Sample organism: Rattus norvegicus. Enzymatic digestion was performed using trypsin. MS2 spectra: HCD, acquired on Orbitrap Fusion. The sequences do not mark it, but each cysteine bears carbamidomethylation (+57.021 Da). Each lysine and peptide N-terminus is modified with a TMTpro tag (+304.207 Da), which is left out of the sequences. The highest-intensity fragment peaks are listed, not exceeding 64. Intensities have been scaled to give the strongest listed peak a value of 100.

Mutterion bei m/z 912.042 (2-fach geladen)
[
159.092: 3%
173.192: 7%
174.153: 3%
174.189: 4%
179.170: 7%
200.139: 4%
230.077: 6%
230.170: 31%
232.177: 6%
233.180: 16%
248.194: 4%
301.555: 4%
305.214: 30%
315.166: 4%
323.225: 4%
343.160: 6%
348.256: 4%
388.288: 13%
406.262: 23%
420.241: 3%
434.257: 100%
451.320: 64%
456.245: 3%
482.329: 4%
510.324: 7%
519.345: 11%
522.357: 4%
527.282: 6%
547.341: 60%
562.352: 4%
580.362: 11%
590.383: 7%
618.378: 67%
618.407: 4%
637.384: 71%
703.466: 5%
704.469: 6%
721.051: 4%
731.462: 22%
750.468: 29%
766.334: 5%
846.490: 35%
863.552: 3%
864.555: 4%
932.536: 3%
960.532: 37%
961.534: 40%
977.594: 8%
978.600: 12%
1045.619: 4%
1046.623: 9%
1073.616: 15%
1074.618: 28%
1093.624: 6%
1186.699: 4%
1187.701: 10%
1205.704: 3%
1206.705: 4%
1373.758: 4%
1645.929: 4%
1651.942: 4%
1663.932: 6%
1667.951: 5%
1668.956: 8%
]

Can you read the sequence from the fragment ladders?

The 2+ precursor ion, m/z 912.042, has neutral mass 1822.069 Da.

We read the y series from the C-terminus, starting from water plus a proton (19.018):
y1 451.320: +432.302 = K(+304.21)
y2 580.362: +129.042 = E
y3 637.384: +57.022 = G
y4 750.468: +113.084 = L/I
y5 863.552: +113.084 = L/I
y6 977.594: +114.042 = N
y8 1205.704: +228.110 = perhaps D + L/I, or E + V, or M + P (order unknown)
Delta (MH+ - last y): 617.37 = residues left unassigned

b ladder as read from the N-terminus, with a proton (1.007) as the base:
b1 434.257: +433.250 = E with the terminal +304.21
b2 547.341: +113.084 = L/I
b3 618.378: +71.037 = A
b4 731.462: +113.084 = L/I
b5 846.490: +115.028 = D
b6 960.532: +114.042 = N
b7 1073.616: +113.084 = L/I
b8 1186.699: +113.083 = L/I
End of the b ladder to MH+ - H2O: 618.37 = perhaps K(+304.21) + W (order unknown)

The matching sequence is ELAIDNIIGEK, which has a calculated mass of 1822.070 Da. Caveat: nothing in these steps tells L from I.

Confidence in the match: 99%
Explained peaks: 451.320 y1 | 580.362 y2 | 637.384 y3 | 750.468 y4 | 863.552 y5 | 977.594 y6 | 1205.704 y8 | 434.257 b1 | 547.341 b2 | 618.378 b3 | 731.462 b4 | 846.490 b5 | 960.532 b6 | 1073.616 b7 | 1186.699 b8 | 562.352 y2-H2O | 1074.618 y7-H2O | 1187.701 y8-H2O | 406.262 a1 | 519.345 a2 | 590.383 a3 | 703.466 a4 | 932.536 a6 | 1045.619 a7 | 230.077 internal DN | 343.160 internal IDN | 456.245 internal IDNI | 305.214 whole tag | 961.534 b6+i | 1206.705 y8+i